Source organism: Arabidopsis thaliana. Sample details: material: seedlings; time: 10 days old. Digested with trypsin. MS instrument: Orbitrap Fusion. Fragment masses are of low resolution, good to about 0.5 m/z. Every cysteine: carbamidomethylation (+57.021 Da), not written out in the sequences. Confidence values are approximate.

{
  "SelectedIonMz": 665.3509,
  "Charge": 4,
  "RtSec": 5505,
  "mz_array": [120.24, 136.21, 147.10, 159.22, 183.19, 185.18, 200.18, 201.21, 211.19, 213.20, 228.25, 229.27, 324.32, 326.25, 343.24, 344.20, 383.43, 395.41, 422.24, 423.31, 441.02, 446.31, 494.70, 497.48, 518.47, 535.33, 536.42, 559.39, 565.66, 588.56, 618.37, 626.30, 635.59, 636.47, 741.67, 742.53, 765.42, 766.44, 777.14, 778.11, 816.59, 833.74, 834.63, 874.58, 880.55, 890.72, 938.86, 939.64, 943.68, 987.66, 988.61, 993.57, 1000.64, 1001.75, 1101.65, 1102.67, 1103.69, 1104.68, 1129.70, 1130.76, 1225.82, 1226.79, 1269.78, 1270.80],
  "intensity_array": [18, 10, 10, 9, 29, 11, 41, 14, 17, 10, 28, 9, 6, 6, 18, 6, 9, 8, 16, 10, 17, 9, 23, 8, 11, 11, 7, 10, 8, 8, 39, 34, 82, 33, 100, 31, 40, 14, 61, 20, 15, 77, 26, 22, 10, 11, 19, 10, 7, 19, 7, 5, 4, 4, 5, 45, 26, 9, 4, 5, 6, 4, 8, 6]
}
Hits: {"[Acetyl]-YSEITFPILAPDPATNKDVHFLK": "favoured, 70%"}
Measured neutral mass: 2657.374 Da
Matched peaks:
- 147.10: y1
- 1000.64: y8
- 1101.65: y9
- 1269.78: y11
- 635.59: y11++
- 741.67: y13++
- 494.70: y13+++
- 777.14: y14++
- 518.47: y14+++
- 833.74: y15++
- 938.86: y17++
- 422.24: b3
- 535.33: b4
- 880.55: b7
- 993.57: b8
- 497.48: b8++
- 618.37: b5-H2O
- 765.42: b6-H2O
- 120.24: immonium F
- 136.21: immonium Y
- 766.44: b6-H2O isotope
- 1270.80: y11 isotope